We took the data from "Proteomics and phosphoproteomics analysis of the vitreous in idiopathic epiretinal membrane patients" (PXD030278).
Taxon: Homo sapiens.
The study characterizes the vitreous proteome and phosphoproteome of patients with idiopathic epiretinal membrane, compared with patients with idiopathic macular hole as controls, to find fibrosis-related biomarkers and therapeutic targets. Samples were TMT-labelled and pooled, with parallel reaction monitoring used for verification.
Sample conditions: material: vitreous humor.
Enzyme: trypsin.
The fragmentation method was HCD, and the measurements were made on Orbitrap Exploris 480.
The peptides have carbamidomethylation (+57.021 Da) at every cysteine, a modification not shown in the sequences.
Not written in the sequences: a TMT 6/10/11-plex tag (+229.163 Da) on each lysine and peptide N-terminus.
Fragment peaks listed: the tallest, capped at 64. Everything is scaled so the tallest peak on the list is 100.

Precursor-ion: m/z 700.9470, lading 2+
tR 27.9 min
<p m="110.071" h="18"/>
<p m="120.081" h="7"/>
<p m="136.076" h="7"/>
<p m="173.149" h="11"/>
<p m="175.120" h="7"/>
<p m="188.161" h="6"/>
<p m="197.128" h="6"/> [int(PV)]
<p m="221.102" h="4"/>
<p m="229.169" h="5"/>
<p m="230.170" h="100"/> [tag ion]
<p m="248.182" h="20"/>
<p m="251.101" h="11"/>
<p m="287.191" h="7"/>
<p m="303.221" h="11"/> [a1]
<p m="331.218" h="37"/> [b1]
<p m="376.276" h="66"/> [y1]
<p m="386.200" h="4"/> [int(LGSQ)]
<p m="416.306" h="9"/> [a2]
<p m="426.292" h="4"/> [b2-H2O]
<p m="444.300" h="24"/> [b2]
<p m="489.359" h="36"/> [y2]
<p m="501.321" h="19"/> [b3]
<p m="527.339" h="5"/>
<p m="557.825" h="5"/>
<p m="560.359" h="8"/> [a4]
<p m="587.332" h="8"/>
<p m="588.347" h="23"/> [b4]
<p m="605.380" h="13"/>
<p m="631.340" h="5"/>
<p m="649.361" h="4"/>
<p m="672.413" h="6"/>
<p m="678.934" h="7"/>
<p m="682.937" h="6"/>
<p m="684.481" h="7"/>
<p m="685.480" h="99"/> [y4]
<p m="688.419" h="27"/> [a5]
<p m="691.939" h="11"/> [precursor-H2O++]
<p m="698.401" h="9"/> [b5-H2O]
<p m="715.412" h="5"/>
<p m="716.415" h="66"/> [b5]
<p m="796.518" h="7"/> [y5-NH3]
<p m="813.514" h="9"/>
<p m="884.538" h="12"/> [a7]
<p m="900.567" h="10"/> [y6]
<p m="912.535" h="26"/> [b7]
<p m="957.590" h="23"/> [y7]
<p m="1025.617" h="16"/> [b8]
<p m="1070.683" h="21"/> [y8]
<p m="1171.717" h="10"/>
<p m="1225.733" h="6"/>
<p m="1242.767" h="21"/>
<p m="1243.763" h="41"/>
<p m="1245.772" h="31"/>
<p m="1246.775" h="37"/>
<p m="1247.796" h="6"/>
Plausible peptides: {"TLGSQPVLK": "99%"}
Precursor error: -0.7 ppm; Intensity explained: 67%; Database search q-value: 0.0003; Protein: Semaphorin-4A (SEMA4A, Q9H3S1); Protein's organism: Homo sapiens; Precursor neutral mass: 1399.879 Da